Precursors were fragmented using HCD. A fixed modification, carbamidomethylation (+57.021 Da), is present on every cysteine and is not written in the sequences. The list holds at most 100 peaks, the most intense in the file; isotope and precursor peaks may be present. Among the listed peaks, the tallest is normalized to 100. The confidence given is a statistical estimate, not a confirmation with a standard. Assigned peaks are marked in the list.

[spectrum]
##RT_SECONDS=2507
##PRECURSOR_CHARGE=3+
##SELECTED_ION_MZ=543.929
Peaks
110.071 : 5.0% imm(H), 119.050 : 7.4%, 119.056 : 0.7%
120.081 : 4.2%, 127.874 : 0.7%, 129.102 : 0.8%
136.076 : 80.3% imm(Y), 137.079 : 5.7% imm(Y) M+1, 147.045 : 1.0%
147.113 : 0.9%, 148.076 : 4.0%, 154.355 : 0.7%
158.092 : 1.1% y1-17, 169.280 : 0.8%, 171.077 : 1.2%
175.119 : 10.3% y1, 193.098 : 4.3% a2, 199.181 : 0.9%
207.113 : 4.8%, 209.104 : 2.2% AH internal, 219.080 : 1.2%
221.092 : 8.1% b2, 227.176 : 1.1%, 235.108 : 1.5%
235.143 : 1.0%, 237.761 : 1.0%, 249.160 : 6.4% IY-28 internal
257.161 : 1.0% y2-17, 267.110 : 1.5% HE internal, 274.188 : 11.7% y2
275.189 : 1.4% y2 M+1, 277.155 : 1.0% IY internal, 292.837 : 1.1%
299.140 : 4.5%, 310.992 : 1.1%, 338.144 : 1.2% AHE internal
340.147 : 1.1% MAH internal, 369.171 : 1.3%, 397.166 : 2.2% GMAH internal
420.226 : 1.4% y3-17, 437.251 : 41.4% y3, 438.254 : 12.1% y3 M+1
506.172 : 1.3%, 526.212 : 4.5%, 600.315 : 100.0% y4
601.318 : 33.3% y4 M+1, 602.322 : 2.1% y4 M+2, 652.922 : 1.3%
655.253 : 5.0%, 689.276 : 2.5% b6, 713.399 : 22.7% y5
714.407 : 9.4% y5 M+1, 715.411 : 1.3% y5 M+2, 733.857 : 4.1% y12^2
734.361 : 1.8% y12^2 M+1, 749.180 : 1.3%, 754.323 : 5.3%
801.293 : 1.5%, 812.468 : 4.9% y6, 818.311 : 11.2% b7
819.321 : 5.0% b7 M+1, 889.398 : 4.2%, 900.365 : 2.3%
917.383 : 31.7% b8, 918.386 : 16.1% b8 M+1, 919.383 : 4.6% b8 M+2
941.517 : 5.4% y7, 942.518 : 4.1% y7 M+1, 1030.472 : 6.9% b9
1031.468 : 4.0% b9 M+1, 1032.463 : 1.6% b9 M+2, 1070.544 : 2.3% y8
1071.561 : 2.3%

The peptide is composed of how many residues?
Number of residues: 13.

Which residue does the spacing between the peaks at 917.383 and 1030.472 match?
A residue mass of 113.084, that of leucine or isoleucine (L/I), matches the observed gap of 113.089.

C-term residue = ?
Arginine (R).

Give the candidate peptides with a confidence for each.
YGMAHEEVIYYVR (99%)

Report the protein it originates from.
Muscle, skeletal receptor tyrosine-protein kinase (MUSK, O15146), residues 804 to 816.

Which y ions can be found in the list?
y1, y2, y3, y4, y5, y6, y7, y8 and y12.